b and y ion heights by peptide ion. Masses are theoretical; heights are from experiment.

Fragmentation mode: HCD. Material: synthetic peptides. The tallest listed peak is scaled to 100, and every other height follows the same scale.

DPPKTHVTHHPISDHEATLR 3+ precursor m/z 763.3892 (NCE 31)
1138.5851 ... 100 y10
569.7962 ... 68 y10^2
726.3893 ... 32 y6
1038.5403 ... 29 y18^2
638.3256 ... 26 y11^2
925.9664 ... 23 y16^2
928.4483 ... 23 y8
757.3790 ... 19 y13^2
875.4426 ... 16 y15^2
460.2878 ... 13 y4
575.7913 ... 13 b10^2
724.3757 ... 13 b13^2
175.1190 ... 10 y1
841.4163 ... 10 y7
990.0139 ... 10 y17^2
213.0870 ... 6 b2
363.6983 ... 6 y6^2
521.2698 ... 6 y9^2
806.9131 ... 6 y14^2
876.4574 ... 6 b8
1013.5163 ... 6 b9
1041.5323 ... 6 y9
1150.5752 ... 6 b10
1275.6440 ... 6 y11
464.7278 ... 3 y8^2

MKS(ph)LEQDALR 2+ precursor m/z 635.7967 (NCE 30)
260.1427 ... 100 b2
844.4523 ... 72 y7
1011.4507 ... 63 y8
731.3682 ... 52 y6
602.3256 ... 37 y5
570.2764 ... 26 y9^2
359.2401 ... 25 y3
175.1190 ... 24 y1
474.2671 ... 20 y4
288.2030 ... 9 y2
669.2678 ... 7 b5
427.1411 ... 6 b3
912.3533 ... 6 b7

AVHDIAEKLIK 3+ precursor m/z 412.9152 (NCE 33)
423.1987 ... 100 b4
147.1128 ... 92 y1
533.8164 ... 78 y9^2
260.1969 ... 62 y2
373.2809 ... 46 y3
536.2827 ... 46 b5
701.4556 ... 36 y6
308.1717 ... 31 b3
501.3759 ... 31 y4
607.3198 ... 25 b6
630.4185 ... 22 y5
929.5666 ... 20 y8
171.1128 ... 17 b2
736.3624 ... 16 b7
814.5397 ... 13 y7
212.1030 ... 8 b4^2
465.2870 ... 7 y8^2
489.2744 ... 7 b9^2
251.1916 ... 6 y4^2
407.7735 ... 6 y7^2
351.2314 ... 5 y6^2
864.4574 ... 4 b8
315.7129 ... 2 y5^2
977.5414 ... 2 b9
187.1441 ... 1 y3^2

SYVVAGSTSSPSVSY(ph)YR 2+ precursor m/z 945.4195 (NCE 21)
951.3972 ... 100 y7
1370.5624 ... 75 y12
1038.4292 ... 51 y8
1125.4612 ... 50 y9
1441.5995 ... 50 y13
770.8376 ... 48 y14^2
350.1711 ... 45 b3
1226.5089 ... 40 y10
520.2766 ... 34 b5
668.2440 ... 33 y4
449.2395 ... 32 b4
1313.5409 ... 24 y11
664.3301 ... 20 b7
820.3718 ... 19 y15^2
577.2980 ... 16 b6
721.3034 ... 15 y13^2
939.4418 ... 14 b10
251.1026 ... 12 b2
852.4098 ... 12 b9
1540.6680 ... 10 y14
765.3777 ... 6 b8
338.1823 ... 5 y2
581.2119 ... 5 y3
1222.5950 ... 5 b13
854.3444 ... 4 y6

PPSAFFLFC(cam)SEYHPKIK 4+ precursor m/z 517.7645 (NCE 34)
647.3188 ... 100 b6
500.2504 ... 95 b5
485.3446 ... 83 y4
581.2897 ... 58 y9^2
654.8239 ... 43 y10^2
760.4028 ... 38 b7
1001.5414 ... 35 y8
353.1819 ... 34 b4
147.1128 ... 21 y1
260.1969 ... 20 y2
785.4669 ... 16 y6
282.1448 ... 13 b3
622.4035 ... 13 y5
914.5094 ... 11 y7
1161.5721 ... 9 y9
388.2918 ... 7 y3
711.3659 ... 7 y11^2
393.2371 ... 4 y6^2
457.7584 ... 4 y7^2
907.4713 ... 4 b8
195.1128 ... 3 b2
387.8622 ... 3 y9^3
436.8850 ... 3 y10^3

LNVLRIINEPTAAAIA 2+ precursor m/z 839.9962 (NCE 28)
1065.6415 ... 100 b9
703.4117 ... 89 b13^2
738.9303 ... 75 b14^2
667.8932 ... 38 b12^2
1476.8533 ... 35 b14
203.1390 ... 26 y2
614.3508 ... 21 y7
822.5560 ... 19 b7
632.3746 ... 18 b11^2
936.5989 ... 18 b8
228.1343 ... 15 b2
327.2027 ... 14 b3
709.4719 ... 12 b6
596.3879 ... 10 b5
1334.7791 ... 10 b12
795.4723 ... 8 b15^2
1405.8162 ... 8 b13
274.1761 ... 6 y3
533.3244 ... 6 b9^2
1263.7419 ... 6 b11
581.8508 ... 4 b10^2
743.3934 ... 4 y8
1239.7056 ... 4 y12

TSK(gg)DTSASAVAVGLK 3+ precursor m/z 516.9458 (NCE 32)
487.3239 ... 100 y5
586.3923 ... 97 y6
744.4614 ... 82 y8
657.4294 ... 55 y7
317.2183 ... 40 y3
416.2867 ... 39 y4
815.4985 ... 20 y9
189.0870 ... 15 b2
147.1128 ... 14 y1
546.2518 ... 14 b4
734.3315 ... 14 b6
963.4378 ... 12 b9
805.3687 ... 11 b7
260.1969 ... 8 y2
647.2995 ... 7 b5
293.6998 ... 6 y6^2
892.4007 ... 6 b8
431.2249 ... 5 b3
902.5306 ... 5 y10
446.7040 ... 3 b8^2
482.2225 ... 3 b9^2
680.8752 ... 3 y13^2
1003.5782 ... 3 y11
1118.6052 ... 3 y12
329.2183 ... 2 y7^2
367.6694 ... 2 b6^2
372.7343 ... 1 y8^2
531.7567 ... 1 b10^2